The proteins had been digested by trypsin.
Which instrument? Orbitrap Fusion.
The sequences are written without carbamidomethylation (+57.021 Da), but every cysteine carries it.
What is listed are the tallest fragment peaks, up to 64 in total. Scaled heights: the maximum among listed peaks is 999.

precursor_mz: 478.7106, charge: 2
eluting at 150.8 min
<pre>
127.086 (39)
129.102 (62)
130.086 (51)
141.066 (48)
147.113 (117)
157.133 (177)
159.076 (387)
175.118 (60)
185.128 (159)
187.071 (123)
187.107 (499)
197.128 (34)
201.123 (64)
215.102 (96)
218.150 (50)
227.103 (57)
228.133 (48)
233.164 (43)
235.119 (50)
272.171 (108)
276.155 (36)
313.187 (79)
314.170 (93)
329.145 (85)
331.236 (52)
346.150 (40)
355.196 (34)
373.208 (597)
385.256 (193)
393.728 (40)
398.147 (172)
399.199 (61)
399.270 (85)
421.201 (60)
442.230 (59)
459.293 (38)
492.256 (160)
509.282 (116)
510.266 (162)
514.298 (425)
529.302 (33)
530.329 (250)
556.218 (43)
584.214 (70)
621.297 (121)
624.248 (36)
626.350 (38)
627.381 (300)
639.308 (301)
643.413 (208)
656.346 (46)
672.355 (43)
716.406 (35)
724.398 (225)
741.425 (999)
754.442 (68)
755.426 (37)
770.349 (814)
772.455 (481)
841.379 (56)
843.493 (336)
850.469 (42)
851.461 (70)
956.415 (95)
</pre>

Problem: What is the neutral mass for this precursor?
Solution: Mass (neutral) 955.407 Da, computed as (m/z − 1.00728) × 2.

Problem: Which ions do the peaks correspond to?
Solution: 129.10: y1-H2O | 130.09: y1-NH3 | 147.11: y1 | 159.08: a2 | 187.07: b2 | 276.16: y2 | 355.20: y3-H2O | 373.21: y3 | 398.15: int. MEH | 421.20: y7²⁺ | 492.26: y4-H2O | 510.27: y4 | 556.22: a5 | 584.21: b5 | 621.30: y5-H2O | 639.31: y5 | 770.35: y6 | 841.38: y7 | 956.42: p

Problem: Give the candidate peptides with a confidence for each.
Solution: DAMEHPEK (99%)

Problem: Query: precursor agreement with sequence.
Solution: The m/z should be 478.7107 in theory, so the error is -0.3 ppm.

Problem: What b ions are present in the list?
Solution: b2 and b5.

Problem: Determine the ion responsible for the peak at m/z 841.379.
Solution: m/z 841.379: y7, the last 7 residues (AMEHPEK), charge 1+.